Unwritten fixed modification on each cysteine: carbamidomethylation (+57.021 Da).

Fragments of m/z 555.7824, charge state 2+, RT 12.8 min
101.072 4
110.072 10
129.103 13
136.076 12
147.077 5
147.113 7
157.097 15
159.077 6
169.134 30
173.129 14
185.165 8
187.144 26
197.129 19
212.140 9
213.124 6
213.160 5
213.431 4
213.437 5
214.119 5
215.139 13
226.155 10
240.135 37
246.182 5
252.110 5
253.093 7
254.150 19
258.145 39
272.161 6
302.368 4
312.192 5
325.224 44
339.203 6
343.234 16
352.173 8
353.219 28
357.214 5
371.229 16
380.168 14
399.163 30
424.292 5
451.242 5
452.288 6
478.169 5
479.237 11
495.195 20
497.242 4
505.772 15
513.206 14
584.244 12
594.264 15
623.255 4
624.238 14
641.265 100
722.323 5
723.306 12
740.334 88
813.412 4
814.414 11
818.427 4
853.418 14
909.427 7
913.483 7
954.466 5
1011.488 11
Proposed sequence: VGTIVGANHDQ, probability 99%
Modified residues: none | Formula: C46H75N15O17 | Calculated monoisotopic mass: 1109.5465 Da | Backbone bonds with an ion: 9 of 10 | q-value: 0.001 | Protein's organism: Legionella pneumophila
Fragment ions:
101.072 4 immonium Q
110.072 10 immonium H
129.103 13 a2
136.076 12 ?
147.077 5 y1
147.113 7 ?
157.097 15 b2
159.077 6 internal-GT
169.134 30 ?
173.129 14 ?
185.165 8 internal-IV-CO
187.144 26 internal-TI-CO
197.129 19 internal-TI-H2O
212.140 9 ?
213.124 6 ?
213.160 5 internal-IV
213.431 4 ?
213.437 5 ?
214.119 5 ?
215.139 13 internal-TI
226.155 10 ?
240.135 37 b3-H2O
246.182 5 ?
252.110 5 internal-NH
253.093 7 internal-HD
254.150 19 internal-GTI-H2O
258.145 39 b3
272.161 6 internal-GTI
302.368 4 ?
312.192 5 ?
325.224 44 ?
339.203 6 ?
343.234 16 a4
352.173 8 ?
353.219 28 b4-H2O
357.214 5 ?
371.229 16 b4
380.168 14 internal-GANH
399.163 30 y3
424.292 5 ?
451.242 5 ?
452.288 6 b5-H2O
478.169 5 ?
479.237 11 ?
495.195 20 y4-H2O
497.242 4 y10-H2O++
505.772 15 ?
513.206 14 y4
584.244 12 y5
594.264 15 ?
623.255 4 y6-H2O
624.238 14 y6-NH3
641.265 100 y6
722.323 5 y7-H2O
723.306 12 y7-NH3
740.334 88 y7
813.412 4 ?
814.414 11 ?
818.427 4 ?
853.418 14 y8
909.427 7 ?
913.483 7 ?
954.466 5 y9
1011.488 11 y10

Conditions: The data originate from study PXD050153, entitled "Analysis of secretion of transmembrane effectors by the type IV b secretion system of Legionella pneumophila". organism=Legionella pneumophila. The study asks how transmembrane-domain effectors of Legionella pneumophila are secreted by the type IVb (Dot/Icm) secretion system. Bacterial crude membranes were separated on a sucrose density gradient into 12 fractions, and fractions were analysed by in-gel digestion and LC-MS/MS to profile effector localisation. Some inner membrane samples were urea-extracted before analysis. The protease here was trypsin. The spectra come from Q Exactive, and fragmentation was by HCD.